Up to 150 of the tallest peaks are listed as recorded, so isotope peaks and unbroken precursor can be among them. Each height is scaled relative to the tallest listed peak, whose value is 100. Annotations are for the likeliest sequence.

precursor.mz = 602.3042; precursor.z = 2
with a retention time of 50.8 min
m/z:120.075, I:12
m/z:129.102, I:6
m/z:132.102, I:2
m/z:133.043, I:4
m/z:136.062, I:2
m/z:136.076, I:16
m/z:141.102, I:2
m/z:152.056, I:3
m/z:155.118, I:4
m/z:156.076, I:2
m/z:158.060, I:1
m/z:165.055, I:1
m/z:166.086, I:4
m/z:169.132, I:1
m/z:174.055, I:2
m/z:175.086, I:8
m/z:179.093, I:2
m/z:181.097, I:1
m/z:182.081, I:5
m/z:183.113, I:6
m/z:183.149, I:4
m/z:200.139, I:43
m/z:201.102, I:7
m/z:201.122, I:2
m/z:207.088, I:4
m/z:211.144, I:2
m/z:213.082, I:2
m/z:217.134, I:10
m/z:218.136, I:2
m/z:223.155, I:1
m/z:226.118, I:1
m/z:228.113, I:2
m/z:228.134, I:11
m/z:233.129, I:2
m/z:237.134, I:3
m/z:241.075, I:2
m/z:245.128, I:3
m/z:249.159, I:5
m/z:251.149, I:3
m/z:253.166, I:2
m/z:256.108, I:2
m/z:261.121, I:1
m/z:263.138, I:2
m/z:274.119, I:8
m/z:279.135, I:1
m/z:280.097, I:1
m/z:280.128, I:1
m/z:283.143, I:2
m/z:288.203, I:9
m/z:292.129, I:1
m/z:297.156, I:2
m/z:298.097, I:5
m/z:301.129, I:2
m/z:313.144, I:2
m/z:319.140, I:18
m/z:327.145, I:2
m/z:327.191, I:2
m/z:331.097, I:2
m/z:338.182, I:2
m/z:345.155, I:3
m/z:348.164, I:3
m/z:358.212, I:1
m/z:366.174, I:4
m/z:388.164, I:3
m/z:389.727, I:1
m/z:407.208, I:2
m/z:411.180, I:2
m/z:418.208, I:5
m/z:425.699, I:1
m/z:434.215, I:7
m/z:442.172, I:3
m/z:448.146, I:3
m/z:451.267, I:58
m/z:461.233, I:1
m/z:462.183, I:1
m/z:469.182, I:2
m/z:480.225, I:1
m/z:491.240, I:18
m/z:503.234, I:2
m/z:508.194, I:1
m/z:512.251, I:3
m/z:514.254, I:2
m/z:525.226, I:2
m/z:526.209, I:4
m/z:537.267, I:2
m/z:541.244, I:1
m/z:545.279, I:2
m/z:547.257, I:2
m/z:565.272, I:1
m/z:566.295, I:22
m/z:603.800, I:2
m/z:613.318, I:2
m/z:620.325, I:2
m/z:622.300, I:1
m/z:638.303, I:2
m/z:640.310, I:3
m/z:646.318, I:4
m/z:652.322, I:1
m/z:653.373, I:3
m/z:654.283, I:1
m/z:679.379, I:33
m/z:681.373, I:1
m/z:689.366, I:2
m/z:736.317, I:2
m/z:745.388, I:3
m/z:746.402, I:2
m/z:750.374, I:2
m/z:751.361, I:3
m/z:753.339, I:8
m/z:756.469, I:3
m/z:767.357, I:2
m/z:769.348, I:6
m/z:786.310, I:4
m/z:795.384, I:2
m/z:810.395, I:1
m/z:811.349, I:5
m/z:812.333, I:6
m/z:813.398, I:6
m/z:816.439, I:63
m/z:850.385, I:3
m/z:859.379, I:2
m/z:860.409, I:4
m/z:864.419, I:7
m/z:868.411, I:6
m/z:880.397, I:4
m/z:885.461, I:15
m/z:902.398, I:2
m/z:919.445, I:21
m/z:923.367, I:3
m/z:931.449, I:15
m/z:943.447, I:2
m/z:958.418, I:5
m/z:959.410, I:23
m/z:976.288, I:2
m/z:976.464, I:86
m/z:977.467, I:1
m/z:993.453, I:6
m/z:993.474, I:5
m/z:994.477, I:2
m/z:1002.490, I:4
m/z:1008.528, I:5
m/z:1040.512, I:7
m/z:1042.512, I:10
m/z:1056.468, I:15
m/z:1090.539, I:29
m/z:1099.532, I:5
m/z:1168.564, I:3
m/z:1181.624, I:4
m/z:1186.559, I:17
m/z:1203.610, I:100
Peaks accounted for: Y immonium = 136.076, y1 = 182.081, y2 = 338.182, b4 = 388.164, y3 = 451.267, b5-NH3 = 508.194, b5 = 525.226, y4 = 566.295, b6 = 638.303, y5 = 679.379, b7 = 753.339, y6 = 816.439, y7 = 919.445
What it could be:
* GNICHIDLRY, 99%
Mods: none | Chemical formula: C52H82N16O15S | Monoisotopic mass: 1202.5866 Da | Precursor error: +6.0 ppm | Protein match: Lysine-specific demethylase 2B (KDM2B, Q8NHM5) | Protein positions: 1293-1302

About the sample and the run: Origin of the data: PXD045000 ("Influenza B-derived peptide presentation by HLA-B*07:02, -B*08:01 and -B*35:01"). Taxonomy: Homo sapiens. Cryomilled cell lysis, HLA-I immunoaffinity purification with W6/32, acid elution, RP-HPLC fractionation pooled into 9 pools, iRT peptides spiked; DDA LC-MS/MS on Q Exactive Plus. Sample details: strain: C1R.B*35:01; material: B-lymphoblastoid cells; genotype: transfected with HLA-B*35:01; treatment: uninfected; extract: HLA class I peptides immunopurified with W6/32 antibody; fraction: pool 2. These peptides were analyzed without prior protease digestion.